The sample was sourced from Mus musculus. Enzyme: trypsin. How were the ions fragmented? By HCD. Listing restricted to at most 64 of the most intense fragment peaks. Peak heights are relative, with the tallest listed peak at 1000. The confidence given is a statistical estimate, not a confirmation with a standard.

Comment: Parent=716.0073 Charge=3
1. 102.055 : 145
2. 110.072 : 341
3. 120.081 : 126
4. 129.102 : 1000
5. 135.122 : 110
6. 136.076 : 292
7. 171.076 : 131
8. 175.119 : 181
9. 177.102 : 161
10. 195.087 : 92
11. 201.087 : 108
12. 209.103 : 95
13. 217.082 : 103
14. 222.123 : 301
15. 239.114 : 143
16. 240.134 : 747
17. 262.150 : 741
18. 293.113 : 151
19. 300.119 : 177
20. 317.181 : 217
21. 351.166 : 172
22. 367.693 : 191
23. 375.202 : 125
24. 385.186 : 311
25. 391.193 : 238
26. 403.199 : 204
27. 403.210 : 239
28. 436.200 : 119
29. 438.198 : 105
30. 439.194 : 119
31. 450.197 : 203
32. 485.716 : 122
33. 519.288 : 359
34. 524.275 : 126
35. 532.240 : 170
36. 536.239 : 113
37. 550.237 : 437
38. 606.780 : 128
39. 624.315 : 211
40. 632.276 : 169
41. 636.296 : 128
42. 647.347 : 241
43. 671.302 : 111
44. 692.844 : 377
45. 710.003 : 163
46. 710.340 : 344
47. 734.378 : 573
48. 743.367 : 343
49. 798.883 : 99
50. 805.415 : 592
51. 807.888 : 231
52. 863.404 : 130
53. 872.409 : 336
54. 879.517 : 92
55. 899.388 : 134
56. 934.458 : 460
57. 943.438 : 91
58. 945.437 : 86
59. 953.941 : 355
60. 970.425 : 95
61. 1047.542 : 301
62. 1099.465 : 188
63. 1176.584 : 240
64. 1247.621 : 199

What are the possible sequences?
(-17.03)-QKYEETHAELEASQKESR
Certainty: 99%

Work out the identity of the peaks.
102.055 (E immonium), 110.072 (H immonium), 136.076 (Y immonium), 175.119 (y(1)), 201.087 (internal-AE), 209.103 (internal-HA), 217.082 (internal-ES), 222.123 (b(2)-H2O), 239.114 (internal-TH), 240.134 (b(2)), 262.150 (y(2)), 293.113 (internal-YE), 367.693 (y(6)++), 375.202 (a(3)), 385.186 (b(3)-H2O), 391.193 (y(3)), 403.199 (b(3)), 403.210 (y(7)++), 439.194 (internal-ETHA), 450.197 (b(7)++), 485.716 (b(8)++), 519.288 (y(4)), 524.275 (y(9)++), 532.240 (b(4)), 550.237 (b(9)++), 606.780 (b(10)++), 624.315 (y(11)++), 636.296 (y(16)+++), 647.347 (y(5)), 671.302 (b(11)++), 692.844 (y(12)++), 710.003 (precursor-H2O+++), 710.340 (precursor-H2O+++ 13C), 734.378 (y(6)), 743.367 (y(13)++), 798.883 (y(14)-H2O++), 805.415 (y(7)), 807.888 (y(14)++), 863.404 (y(15)-H2O++), 872.409 (y(15)++), 899.388 (b(7)), 934.458 (y(8)), 945.437 (y(16)-NH3++), 953.941 (y(16)++), 970.425 (b(8)), 1047.542 (y(9)), 1099.465 (b(9)), 1176.584 (y(10)), 1247.621 (y(11))